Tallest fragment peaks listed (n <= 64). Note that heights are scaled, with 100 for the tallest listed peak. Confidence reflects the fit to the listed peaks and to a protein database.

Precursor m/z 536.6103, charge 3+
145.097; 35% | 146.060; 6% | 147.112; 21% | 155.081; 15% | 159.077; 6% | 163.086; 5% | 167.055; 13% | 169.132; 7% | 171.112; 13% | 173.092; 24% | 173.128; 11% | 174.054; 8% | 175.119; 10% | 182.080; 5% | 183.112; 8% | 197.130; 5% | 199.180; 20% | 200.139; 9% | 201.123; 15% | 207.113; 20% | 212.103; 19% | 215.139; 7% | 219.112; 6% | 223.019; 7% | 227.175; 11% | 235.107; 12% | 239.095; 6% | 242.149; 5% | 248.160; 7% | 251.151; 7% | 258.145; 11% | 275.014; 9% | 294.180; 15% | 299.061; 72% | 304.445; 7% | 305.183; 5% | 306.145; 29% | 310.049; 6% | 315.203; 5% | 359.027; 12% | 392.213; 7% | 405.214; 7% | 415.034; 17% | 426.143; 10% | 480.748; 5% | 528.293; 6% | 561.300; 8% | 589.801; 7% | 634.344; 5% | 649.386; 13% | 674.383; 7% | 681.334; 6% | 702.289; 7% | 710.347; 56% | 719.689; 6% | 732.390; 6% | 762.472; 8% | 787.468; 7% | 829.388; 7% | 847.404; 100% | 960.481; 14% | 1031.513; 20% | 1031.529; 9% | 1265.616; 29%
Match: ATGISFAIHGNFSGTK
Estimated probability: 0.99
Modified residues: none
Calculated mass: 1606.8104 Da
Mass error: -0.8 ppm
Share of listed intensity explained: 57%
Bonds covered: 11 of 15
Organism: Homo sapiens
Order taken from the database: A1-T2, G3-I4, G10-F12
Assigned peaks:
147.112  y1
248.160  y2
305.183  y3
392.213  y4
710.347  y7
847.404  y8
960.481  y9
480.748  y9++
1031.529  y10
589.801  y11++
1265.616  y12
173.092  b2
829.388  y8-H2O
155.081  b2-H2O
212.103  b3-H2O
145.097  a2
159.077  internal TG
171.112  internal GI
173.128  internal IS-CO
183.112  internal IS-H2O
201.123  internal IS
207.113  internal SF-CO
219.112  internal FA
235.107  internal SF
251.151  internal IH
258.145  internal GIS
306.145  internal SFA
405.214  internal GISF

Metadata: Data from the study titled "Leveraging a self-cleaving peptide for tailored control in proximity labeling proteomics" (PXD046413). The sample analysed here came from Homo sapiens. Experimental condition: material: cells; extract: streptavidin pull-down of biotinylated proteins. Protein digestion was performed with trypsin. The instrument was Q Exactive HF. Processing: isotope clusters collapsed and converted to charge 1; other peaks left as measured.